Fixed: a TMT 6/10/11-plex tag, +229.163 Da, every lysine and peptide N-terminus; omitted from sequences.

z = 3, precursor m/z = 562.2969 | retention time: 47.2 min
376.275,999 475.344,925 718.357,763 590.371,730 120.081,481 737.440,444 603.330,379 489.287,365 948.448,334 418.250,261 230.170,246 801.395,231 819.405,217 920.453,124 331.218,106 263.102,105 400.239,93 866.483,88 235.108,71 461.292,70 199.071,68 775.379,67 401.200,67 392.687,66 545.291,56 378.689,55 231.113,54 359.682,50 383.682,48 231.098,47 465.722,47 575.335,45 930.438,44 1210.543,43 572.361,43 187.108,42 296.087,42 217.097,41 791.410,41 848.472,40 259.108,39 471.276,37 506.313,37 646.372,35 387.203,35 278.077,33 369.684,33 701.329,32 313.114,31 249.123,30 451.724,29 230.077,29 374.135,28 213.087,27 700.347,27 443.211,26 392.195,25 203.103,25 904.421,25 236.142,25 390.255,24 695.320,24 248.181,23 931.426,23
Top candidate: TSANDTEFDVK
Match confidence: 99%
Other possibilities: none
Modified residues: only the fixed ones | Formula: C67[13C]8H119N15[15N]2O26 | Precursor mass error: -1.9 ppm | Matched intensity: 86% | Bond coverage: 10 of 10 | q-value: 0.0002 | Source protein: Bent, isoform F (bt, D1YSG0) | Protein positions: 3052-3062 | Taxon: Drosophila melanogaster | Measured neutral mass: 1683.869 Da | Residues whose order the peaks leave open: none
Fragment annotation: 120.081 imm F, 203.103 int. TE-28, 213.087 int. TE-18, 230.077 int. ND, 230.170 intact tag, 231.098 int. TE, 235.108 int. FD-28, 263.102 int. FD, 331.218 b1, 376.275 y1, 390.255 a2, 400.239 b2-18, 418.250 b2, 461.292 a3, 471.276 b3-18, 475.344 y2, 489.287 b3, 572.361 y3-18, 575.335 a4, 590.371 y3, 603.330 b4, 700.347 b5-18, 701.329 b5-17, 718.357 b5, 737.440 y4, 791.410 a6, 801.395 b6-18, 819.405 b6, 848.472 y5-18, 866.483 y5, 920.453 a7, 930.438 b7-18, 931.426 b7-17, 948.448 b7, 1210.543 b9

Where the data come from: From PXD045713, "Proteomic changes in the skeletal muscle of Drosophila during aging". The biological source of the sample is Drosophila melanogaster. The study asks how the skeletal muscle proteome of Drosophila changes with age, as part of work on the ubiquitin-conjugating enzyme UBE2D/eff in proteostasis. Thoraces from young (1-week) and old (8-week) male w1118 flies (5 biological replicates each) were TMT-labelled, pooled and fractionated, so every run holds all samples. The proteins underwent trypsin digestion. Instrument = Orbitrap Fusion; fragmentation = HCD.